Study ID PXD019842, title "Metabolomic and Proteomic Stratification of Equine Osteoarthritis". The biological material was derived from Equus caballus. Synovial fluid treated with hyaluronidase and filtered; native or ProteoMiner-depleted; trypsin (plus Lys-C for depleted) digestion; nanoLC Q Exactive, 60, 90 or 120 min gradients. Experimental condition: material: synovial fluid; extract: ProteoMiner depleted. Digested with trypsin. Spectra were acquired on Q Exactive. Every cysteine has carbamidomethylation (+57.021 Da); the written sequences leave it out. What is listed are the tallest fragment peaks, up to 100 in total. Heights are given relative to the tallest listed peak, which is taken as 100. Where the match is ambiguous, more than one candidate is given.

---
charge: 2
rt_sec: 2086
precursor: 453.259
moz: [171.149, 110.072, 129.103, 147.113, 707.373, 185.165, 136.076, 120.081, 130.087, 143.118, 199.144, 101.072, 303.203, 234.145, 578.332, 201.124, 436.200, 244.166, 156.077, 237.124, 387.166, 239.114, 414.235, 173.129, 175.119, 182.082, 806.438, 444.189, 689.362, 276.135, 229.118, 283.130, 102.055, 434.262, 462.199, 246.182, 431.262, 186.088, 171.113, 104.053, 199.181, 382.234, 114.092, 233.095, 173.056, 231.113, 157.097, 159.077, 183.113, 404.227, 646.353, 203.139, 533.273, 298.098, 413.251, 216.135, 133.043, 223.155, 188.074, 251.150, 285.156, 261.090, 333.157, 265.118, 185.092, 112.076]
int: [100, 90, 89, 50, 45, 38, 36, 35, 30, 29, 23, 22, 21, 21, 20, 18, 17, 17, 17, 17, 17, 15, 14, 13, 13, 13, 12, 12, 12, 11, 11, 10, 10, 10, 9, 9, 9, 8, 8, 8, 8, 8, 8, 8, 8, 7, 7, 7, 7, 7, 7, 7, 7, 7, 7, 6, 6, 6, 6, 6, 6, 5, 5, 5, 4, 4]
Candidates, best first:
* VVEFQGVK, probability 0.99
Mods: none; Backbone bonds with an ion: 7 of 7; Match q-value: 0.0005; Protein: Legumain (LGMN, F6QSX9); Precursor neutral mass: 904.503 Da
Annotated peaks: 147.11 y1 +K; 246.18 y2 +V; 303.20 y3 +G; 431.26 y4 +Q; 216.14 y4²⁺; 578.33 y5 +F; 707.37 y6 +E; 806.44 y7 +V; 199.14 b2 +VV; 129.10 y1-H2O; 130.09 y1-NH3; 413.25 y4-H2O; 414.24 y4-NH3; 689.36 y6-H2O; 171.15 a2; 285.16 internal QGV; 333.16 internal FQG; 462.20 internal EFQG; 101.07 immonium Q; 102.06 immonium E; 120.08 immonium F